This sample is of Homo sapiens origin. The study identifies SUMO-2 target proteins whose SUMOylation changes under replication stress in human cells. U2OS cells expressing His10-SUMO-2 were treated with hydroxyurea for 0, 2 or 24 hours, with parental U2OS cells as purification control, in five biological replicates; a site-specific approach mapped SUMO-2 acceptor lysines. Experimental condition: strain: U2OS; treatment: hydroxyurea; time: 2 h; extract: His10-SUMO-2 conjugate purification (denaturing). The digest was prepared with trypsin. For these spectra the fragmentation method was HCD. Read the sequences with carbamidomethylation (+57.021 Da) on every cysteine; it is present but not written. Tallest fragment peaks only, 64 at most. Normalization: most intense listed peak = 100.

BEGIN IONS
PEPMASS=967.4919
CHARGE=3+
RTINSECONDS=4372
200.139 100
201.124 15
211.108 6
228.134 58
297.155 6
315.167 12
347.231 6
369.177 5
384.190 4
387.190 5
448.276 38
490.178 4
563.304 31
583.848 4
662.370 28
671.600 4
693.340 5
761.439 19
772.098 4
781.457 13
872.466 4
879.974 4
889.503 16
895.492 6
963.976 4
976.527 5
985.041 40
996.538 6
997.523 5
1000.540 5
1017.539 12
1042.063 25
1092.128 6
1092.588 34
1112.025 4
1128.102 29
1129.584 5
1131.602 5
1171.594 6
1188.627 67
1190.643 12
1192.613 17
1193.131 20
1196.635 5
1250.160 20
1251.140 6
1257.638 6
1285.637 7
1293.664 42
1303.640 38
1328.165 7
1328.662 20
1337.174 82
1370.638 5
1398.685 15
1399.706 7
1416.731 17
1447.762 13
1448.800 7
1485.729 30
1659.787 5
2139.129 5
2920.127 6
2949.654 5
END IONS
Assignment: NLSSDEATNPISRVLN[Deamidated]GNQQVVDTSLK
Estimated confidence: almost certain
Close rivals: n/a
Modified residues: deamidation on N16
Formula: C120H202N36O47
Error: +0.5 ppm
Share of listed intensity explained: 79%
Bonds covered: 20 of 26
Protein match: FMR1-interacting protein NUFIP2 (NUFIP2, Q7Z417)
Position in protein: 110-136
Species: Homo sapiens
Stretches of unproven order: N1-L2, P10-I11, S12-R13, N18-Q19, S25-K27
Labelled peaks: a2 200.139, y25²⁺ 1337.174, y11 1188.627, b2 228.134, y24²⁺ 1293.664, y18²⁺ 985.041, y4 448.276, y12 1303.640, y20²⁺ 1092.588, y5 563.304, y21²⁺ 1128.102, y6 662.370, y19²⁺ 1042.063, y23²⁺ 1250.160, y25-NH3²⁺ 1328.662, y7 761.439, y22²⁺ 1192.613, y13 1416.731, y8 889.503, int LS 201.124, b3 315.167, y13-NH3 1399.706, y25-H2O²⁺ 1328.165, y12-H2O 1285.637, y11-NH3 1171.594, y3 347.231, b3-H2O 297.155, b2-NH3 211.108, y18-NH3²⁺ 976.527, y9-NH3 1000.540, b13²⁺ 693.340, y10 1131.602, y16²⁺ 879.974, y8-NH3 872.466, b4-H2O 384.190